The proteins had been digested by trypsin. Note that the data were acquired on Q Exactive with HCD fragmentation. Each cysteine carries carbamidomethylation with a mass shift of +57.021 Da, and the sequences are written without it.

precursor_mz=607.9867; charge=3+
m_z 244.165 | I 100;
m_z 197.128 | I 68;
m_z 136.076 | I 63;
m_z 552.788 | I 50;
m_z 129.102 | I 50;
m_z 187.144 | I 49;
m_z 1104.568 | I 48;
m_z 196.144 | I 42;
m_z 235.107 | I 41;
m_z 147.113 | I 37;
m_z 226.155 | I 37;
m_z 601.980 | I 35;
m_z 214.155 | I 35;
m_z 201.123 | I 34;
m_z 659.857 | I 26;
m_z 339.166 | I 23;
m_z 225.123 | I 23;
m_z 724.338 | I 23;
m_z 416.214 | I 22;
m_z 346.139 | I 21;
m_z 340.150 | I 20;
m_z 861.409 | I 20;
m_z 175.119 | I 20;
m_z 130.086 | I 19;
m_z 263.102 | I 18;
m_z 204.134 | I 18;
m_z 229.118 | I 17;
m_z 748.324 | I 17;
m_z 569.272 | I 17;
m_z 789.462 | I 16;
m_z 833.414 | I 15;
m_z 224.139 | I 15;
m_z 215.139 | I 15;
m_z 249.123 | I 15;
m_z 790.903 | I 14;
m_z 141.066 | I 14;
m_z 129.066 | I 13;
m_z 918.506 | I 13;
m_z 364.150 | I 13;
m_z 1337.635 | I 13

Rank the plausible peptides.
QLDFTIGEEFRELPK (99%)

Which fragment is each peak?
147.113 -> y1 +K; 244.165 -> y2 +P; 789.462 -> y6; 918.506 -> y7 +E; 1104.568 -> y9 +GE; 552.788 -> y9++; 659.857 -> y11++ +TI; 790.903 -> y13++ +DF; 129.102 -> y1-H2O; 130.086 -> y1-NH3; 226.155 -> y2-H2O; 224.139 -> b2-H2O; 225.123 -> b2-NH3; 339.166 -> b3-H2O; 340.150 -> b3-NH3; 214.155 -> a2; 601.980 -> parent-H2O+++; 187.144 -> TI-CO internal; 197.128 -> TI-H2O internal; 201.123 -> LD-CO internal; 215.139 -> TI internal; 229.118 -> LD internal; 235.107 -> DF-CO internal; 249.123 -> FT internal; 263.102 -> DF internal; 346.139 -> DFT-H2O internal; 364.150 -> DFT internal

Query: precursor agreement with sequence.
The error is +4.1 ppm relative to the theoretical m/z of 607.9842.

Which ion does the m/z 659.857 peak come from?
The peak at m/z 659.857 is y11++: the last 11 residues (TIGEEFRELPK), charge 2+.

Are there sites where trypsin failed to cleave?
Count: 1. Location: after R11.